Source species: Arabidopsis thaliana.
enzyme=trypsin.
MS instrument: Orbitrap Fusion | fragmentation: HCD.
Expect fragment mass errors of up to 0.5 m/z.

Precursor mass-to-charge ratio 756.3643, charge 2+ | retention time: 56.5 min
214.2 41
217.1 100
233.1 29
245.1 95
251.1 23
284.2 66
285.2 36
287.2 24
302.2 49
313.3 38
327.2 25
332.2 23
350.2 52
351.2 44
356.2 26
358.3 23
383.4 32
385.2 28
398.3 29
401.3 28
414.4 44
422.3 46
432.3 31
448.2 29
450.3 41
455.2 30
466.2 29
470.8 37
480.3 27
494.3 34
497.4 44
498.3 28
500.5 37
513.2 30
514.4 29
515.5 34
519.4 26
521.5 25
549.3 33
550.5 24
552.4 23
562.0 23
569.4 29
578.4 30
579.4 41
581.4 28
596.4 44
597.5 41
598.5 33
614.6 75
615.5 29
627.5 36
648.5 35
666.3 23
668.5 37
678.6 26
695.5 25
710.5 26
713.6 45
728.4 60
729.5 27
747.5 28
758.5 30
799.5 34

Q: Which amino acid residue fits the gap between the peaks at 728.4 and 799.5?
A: Here the gap is 71.1, a match for alanine (A) with its residue mass of 71.0.

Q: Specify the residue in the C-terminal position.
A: Aspartate (D)

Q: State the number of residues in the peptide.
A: The peptide has 15 residues.

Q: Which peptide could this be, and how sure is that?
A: TSLVNVVATGGYSED
Match confidence: 99%
Close rivals: none

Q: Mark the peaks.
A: 302.2: b(3), 332.2: y(3)-H2O, 350.2: y(3), 383.4: b(4)-H2O, 401.3: b(4), 497.4: b(5)-H2O, 513.2: y(4), 515.5: b(5), 614.6: b(6), 615.5: b(6) iso1, 627.5: y(6), 695.5: b(7)-H2O, 713.6: b(7), 728.4: y(7), 729.5: y(7) iso1, 747.5: prec-H2O++, 799.5: y(8)